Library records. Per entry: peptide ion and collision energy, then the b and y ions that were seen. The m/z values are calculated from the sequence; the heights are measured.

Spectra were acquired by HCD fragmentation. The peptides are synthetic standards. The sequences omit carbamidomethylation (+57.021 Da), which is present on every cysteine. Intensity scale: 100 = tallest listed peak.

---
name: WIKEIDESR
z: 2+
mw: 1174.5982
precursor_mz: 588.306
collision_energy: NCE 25
masses: [175.12, 262.15, 300.17, 374.68, 391.19, 428.27, 438.72, 495.27, 506.22, 557.31, 619.30, 670.39, 748.35, 785.42, 876.44, 914.46, 989.53]
heights: [3.0, 25.0, 30.2, 0.4, 22.1, 4.0, 100.0, 16.6, 13.7, 12.4, 24.9, 4.6, 54.1, 9.4, 94.6, 6.7, 7.9]
ion: ["y1", "y2", "b2", "y6(2+)", "y3", "b3", "y7(2+)", "y8(2+)", "y4", "b4", "y5", "b5", "y6", "b6", "y7", "b7", "y8"]

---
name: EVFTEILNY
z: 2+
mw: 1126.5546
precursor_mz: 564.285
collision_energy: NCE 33
masses: [182.08, 229.12, 296.12, 376.19, 409.21, 477.23, 606.28, 719.36]
heights: [100.0, 18.0, 31.1, 12.3, 5.1, 8.7, 25.7, 12.9]
ion: ["y1", "b2", "y2", "b3", "y3", "b4", "b5", "b6"]

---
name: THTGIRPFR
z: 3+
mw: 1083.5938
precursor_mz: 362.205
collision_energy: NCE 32
masses: [175.12, 210.12, 239.11, 288.17, 322.19, 340.16, 344.72, 373.23, 382.21, 397.18, 419.24, 423.75, 492.28, 745.45, 846.49]
heights: [28.9, 3.6, 27.6, 0.8, 3.6, 1.2, 2.9, 25.0, 0.6, 0.6, 38.1, 100.0, 9.8, 0.4, 0.4]
ion: ["y1", "y3(2+)", "b2", "y4(2+)", "y2", "b3", "y5(2+)", "y6(2+)", "b7(2+)", "b4", "y3", "y7(2+)", "y8(2+)", "y6", "y7"]

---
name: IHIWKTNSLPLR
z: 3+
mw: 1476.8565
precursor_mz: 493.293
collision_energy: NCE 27
masses: [175.12, 193.13, 251.15, 288.20, 350.21, 364.23, 385.26, 390.23, 400.73, 447.25, 464.78, 490.77, 498.34, 547.31, 550.31, 557.82, 585.37, 614.36, 678.41, 682.89, 699.41, 779.46, 800.46, 893.50, 928.56, 1114.64]
heights: [6.2, 2.1, 65.6, 1.0, 0.7, 17.2, 42.0, 2.2, 0.8, 3.3, 22.8, 2.2, 9.5, 2.4, 4.0, 46.7, 16.2, 100.0, 2.0, 14.7, 16.1, 1.1, 32.3, 0.8, 17.5, 4.4]
ion: ["y1", "y3(2+)", "b2", "y2", "y6(2+)", "b3", "y3", "b6(2+)", "y7(2+)", "b7(2+)", "y8(2+)", "b8(2+)", "y4", "b9(2+)", "b4", "y9(2+)", "y5", "y10(2+)", "b5", "y11(2+)", "y6", "b6", "y7", "b7", "y8", "y9"]

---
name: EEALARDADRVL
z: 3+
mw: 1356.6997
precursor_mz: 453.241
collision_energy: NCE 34
masses: [132.10, 231.17, 259.09, 387.27, 422.74, 458.25, 502.30, 514.80, 550.31, 573.34, 614.84, 670.35, 688.36]
heights: [10.1, 1.4, 2.7, 10.5, 10.6, 100.0, 4.5, 42.9, 70.1, 9.8, 15.4, 1.1, 8.8]
ion: ["y1", "y2", "b2", "y3", "y7(2+)", "y8(2+)", "y4", "y9(2+)", "y10(2+)", "y5", "y11(2+)", "b6", "y6"]

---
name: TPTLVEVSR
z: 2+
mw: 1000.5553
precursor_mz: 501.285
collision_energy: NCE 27
masses: [175.12, 199.11, 262.15, 295.17, 300.16, 351.71, 361.22, 402.23, 413.24, 450.76, 490.26, 512.31, 589.33, 641.35, 702.41, 803.46, 900.51]
heights: [3.9, 34.4, 5.6, 2.6, 10.7, 2.2, 11.8, 5.1, 14.1, 100.0, 49.1, 7.5, 97.7, 3.1, 49.2, 81.3, 7.5]
ion: ["y1", "b2", "y2", "y5(2+)", "b3", "y6(2+)", "y3", "y7(2+)", "b4", "y8(2+)", "y4", "b5", "y5", "b6", "y6", "y7", "y8"]

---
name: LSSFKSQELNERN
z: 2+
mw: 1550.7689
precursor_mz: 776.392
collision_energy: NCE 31
masses: [133.06, 201.12, 288.16, 289.16, 418.20, 435.22, 532.25, 559.28, 563.32, 632.82, 645.33, 650.35, 676.33, 710.36, 719.85, 774.37, 778.41, 902.43, 907.45, 989.46, 1020.54, 1117.56, 1263.62, 1264.63, 1351.66]
heights: [3.4, 8.2, 8.5, 11.4, 8.1, 5.6, 17.7, 22.3, 7.8, 21.3, 17.0, 10.3, 34.8, 15.0, 44.1, 20.3, 4.9, 21.4, 5.9, 100.0, 3.6, 22.2, 2.1, 7.4, 4.3]
ion: ["y1", "b2", "b3", "y2", "y3", "b4", "y4", "y9(2+)", "b5", "y10(2+)", "y5", "b6", "y11(2+)", "b12(2+)", "y12(2+)", "y6", "b7", "y7", "b8", "y8", "b9", "y9", "b11", "y10", "y11"]

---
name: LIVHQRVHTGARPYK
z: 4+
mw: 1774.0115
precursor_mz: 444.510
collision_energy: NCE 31
masses: [147.11, 227.18, 326.24, 396.72, 407.23, 438.25, 465.25, 483.93, 514.79, 516.96, 543.64, 554.65, 592.84, 634.37, 656.87, 691.39, 725.39, 774.93, 792.44, 929.50]
heights: [5.0, 13.3, 0.6, 3.3, 3.1, 7.0, 2.3, 82.7, 0.9, 100.0, 2.7, 32.2, 5.9, 1.6, 27.6, 5.1, 14.6, 1.4, 5.5, 1.2]
ion: ["y1", "b2", "b3", "y7(2+)", "y3", "y11(3+)", "y8(2+)", "y12(3+)", "y9(2+)", "y13(3+)", "b14(3+)", "y14(3+)", "y10(2+)", "y5", "y11(2+)", "y6", "y12(2+)", "y13(2+)", "y7", "y8"]

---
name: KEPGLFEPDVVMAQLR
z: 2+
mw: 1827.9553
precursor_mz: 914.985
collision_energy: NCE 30
masses: [175.12, 258.14, 487.30, 514.78, 525.30, 618.34, 672.37, 717.41, 786.42, 801.41, 816.48, 850.94, 931.50, 1028.56, 1157.60, 1304.67, 1417.75, 1474.77, 1571.83]
heights: [5.0, 4.7, 2.0, 1.2, 6.9, 5.2, 4.5, 4.5, 100.0, 6.5, 10.4, 2.3, 2.3, 80.2, 21.5, 25.1, 2.2, 4.3, 13.4]
ion: ["y1", "b2", "y4", "y9(2+)", "b5", "y5", "b6", "y6", "y14(2+)", "b7", "y7", "y15(2+)", "y8", "y9", "y10", "y11", "y12", "y13", "y14"]

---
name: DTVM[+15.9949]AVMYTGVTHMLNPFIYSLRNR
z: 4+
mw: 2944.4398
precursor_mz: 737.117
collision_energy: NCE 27
masses: [175.12, 217.08, 316.15, 463.19, 534.22, 640.01, 640.35, 673.69, 728.05, 771.73, 804.75, 828.43, 830.94, 877.44, 881.46, 910.46, 959.51, 1010.03, 1091.56, 1157.09]
heights: [14.3, 16.1, 14.7, 13.2, 15.6, 11.0, 15.5, 15.0, 29.5, 100.0, 41.0, 70.2, 20.3, 69.0, 35.4, 30.7, 22.3, 30.4, 22.6, 17.2]
ion: ["y1", "b2", "b3", "b4", "b5", "y16(3+)", "y10(2+)", "y17(3+)", "y18(3+)", "y19(3+)", "y20(3+)", "y21(3+)", "y13(2+)", "y22(3+)", "y14(2+)", "y23(3+)", "y16(2+)", "y17(2+)", "y18(2+)", "y19(2+)"]

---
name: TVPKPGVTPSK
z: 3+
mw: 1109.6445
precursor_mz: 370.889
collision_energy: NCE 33
masses: [147.11, 201.12, 234.14, 331.20, 343.20, 407.25, 432.25, 588.34, 685.39, 813.48]
heights: [10.2, 19.5, 3.9, 50.5, 12.5, 5.1, 13.0, 9.9, 100.0, 5.0]
ion: ["y1", "b2", "y2", "y3", "y7(2+)", "y8(2+)", "y4", "y6", "y7", "y8"]